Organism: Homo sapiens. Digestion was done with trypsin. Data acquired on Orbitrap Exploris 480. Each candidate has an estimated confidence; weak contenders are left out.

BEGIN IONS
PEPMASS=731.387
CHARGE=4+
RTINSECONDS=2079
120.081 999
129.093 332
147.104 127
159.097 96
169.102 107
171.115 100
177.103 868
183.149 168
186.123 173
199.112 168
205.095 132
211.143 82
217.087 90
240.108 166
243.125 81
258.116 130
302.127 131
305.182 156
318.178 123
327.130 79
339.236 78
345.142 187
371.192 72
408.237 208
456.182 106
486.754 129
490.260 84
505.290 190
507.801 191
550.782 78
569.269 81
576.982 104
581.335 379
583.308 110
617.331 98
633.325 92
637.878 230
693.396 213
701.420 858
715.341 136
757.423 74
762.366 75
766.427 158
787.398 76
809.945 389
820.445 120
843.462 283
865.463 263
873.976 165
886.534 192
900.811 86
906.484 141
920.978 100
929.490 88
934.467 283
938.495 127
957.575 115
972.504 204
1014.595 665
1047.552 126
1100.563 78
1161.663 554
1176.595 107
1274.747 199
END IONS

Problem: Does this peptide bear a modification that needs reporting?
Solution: Yes (carbamidomethylation on K19).

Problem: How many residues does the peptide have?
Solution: A total of 26 residues.

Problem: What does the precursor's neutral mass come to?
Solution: M = (m/z − 1.00728) × 4 = 2921.519 Da.

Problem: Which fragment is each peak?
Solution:
120.081  F immonium
177.103  a_2
701.420  y_7
1014.595  y_10
1161.663  y_11
809.945  y_15++
581.335  y_11++
934.467  b_8
865.463  y_16-NH3++
637.878  y_12++
693.396  y_13-NH3++
1274.747  y_12
886.534  y_8
507.801  y_10++
345.142  int(EQS)
186.123  y_2-H2O
183.149  int(PI-CO)
873.976  y_16++
766.427  y_14++
305.182  y_3
205.095  b_2
938.495  y_17++
1047.552  b_9
957.575  y_9
583.308  int(PIKED)
1176.595  b_10
929.490  y_17-H2O++
211.143  int(PI)
327.130  int(EQS-H2O)
787.398  b_7
757.423  y_14-H2O++
371.192  int(LEQ)

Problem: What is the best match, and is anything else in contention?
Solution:
1. GFPIKEDFLEQSEQLFGAK(+57.02)PVSLTGK 90%